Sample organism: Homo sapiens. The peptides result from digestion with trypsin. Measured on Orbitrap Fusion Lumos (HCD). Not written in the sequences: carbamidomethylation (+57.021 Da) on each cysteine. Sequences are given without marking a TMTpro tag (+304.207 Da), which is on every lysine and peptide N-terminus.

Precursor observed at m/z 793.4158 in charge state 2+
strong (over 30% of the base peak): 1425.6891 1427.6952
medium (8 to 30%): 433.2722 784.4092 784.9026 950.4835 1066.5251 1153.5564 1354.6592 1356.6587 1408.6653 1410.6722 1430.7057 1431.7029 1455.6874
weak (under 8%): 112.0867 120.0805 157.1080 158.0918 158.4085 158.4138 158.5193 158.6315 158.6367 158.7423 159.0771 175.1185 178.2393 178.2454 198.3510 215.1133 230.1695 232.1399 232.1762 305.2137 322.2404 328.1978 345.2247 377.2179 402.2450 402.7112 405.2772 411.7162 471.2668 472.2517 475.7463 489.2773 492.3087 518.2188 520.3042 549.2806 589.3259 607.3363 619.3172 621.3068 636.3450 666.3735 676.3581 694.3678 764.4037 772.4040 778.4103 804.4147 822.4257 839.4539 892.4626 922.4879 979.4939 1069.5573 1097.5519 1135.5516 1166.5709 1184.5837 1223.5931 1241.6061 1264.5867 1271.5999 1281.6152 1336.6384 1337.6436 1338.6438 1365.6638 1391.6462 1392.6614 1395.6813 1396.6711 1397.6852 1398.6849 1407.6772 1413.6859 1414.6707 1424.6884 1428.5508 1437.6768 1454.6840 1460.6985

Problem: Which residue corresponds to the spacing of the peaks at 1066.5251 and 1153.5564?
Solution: Between the peaks lies a gap of 87.0313, matching serine (S), for which the residue mass is 87.0320.

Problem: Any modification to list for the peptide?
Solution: None.

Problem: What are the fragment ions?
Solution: 175.1185: y1 | 232.1399: y2 | 345.2247: y3 | 402.2450: y4 | 489.2773: y5 | 636.3450: y6 | 764.4037: y7 | 892.4626: y8 | 979.4939: y9 | 1066.5251: y10 | 1153.5564: y11 | 433.2722: b1 | 520.3042: b2 | 607.3363: b3 | 694.3678: b4 | 822.4257: b5 | 950.4835: b6 | 1097.5519: b7 | 1184.5837: b8 | 1241.6061: b9 | 157.1080: y1-H2O | 158.0918: y1-NH3 | 215.1133: y2-NH3 | 328.1978: y3-NH3 | 471.2668: y5-H2O | 472.2517: y5-NH3 | 619.3172: y6-NH3 | 1135.5516: y11-H2O | 589.3259: b3-H2O | 676.3581: b4-H2O | 804.4147: b5-H2O | 1166.5709: b8-H2O | 1223.5931: b9-H2O | 405.2772: a1 | 492.3087: a2 | 666.3735: a4 | 922.4879: a6 | 1069.5573: a7 | 784.4092: p-H2O^2 | 784.9026: p-NH3^2 | 112.0867: imm. R-NH3 | 120.0805: imm. F | 305.2137: intact tag

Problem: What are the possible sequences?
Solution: QSSSQQFSGIGR (confident)

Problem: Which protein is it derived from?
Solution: Probable ATP-dependent RNA helicase DDX17 (DDX17, Q92841), residues 673 to 684.

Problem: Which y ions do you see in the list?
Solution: y1, y2, y3, y4, y5, y6, y7, y8, y9, y10 and y11.